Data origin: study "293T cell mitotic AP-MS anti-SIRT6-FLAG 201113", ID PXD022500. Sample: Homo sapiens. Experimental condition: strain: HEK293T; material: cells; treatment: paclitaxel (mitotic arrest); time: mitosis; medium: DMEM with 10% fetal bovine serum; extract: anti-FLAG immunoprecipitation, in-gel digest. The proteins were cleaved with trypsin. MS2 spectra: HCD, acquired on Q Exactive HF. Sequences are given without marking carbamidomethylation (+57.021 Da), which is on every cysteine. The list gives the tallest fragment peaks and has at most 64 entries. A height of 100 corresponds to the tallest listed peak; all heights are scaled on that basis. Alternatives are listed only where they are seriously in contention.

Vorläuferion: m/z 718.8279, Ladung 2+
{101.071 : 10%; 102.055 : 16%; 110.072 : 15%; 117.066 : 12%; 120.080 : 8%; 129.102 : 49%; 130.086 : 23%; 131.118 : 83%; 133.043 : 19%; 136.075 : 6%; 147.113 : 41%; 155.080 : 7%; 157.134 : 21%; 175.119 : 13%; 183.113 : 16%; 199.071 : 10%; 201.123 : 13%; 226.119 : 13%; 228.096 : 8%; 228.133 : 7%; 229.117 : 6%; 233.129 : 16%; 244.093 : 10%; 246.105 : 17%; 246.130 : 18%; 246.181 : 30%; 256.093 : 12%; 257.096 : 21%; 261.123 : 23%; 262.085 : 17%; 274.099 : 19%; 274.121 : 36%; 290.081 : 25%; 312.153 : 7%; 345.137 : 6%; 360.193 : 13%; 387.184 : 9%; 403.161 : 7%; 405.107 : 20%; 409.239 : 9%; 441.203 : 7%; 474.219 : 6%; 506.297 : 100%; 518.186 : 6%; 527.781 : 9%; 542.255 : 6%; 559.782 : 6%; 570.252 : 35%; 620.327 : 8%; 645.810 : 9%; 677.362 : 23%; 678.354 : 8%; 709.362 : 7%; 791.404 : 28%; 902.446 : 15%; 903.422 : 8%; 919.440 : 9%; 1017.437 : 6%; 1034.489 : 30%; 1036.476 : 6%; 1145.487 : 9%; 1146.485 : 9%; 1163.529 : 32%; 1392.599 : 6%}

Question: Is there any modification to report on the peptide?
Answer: Nope.

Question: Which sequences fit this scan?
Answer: {"LCEDQNGNPYVK": "99%"}

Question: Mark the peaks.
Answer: immonium Q = 101.07, immonium E = 102.06, y1-H2O = 129.10, y1-NH3 = 130.09, immonium C(cam) = 133.04, immonium Y = 136.08, y1 = 147.11, a2 = 246.13, y2 = 246.18, b2 = 274.12, int(PYV) = 360.19, b3 = 403.16, int(CED) = 405.11, y4 = 506.30, b4 = 518.19, y6 = 677.36, y7 = 791.40, y9 = 1034.49, y10 = 1163.53

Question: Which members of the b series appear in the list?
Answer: b2, b3 and b4.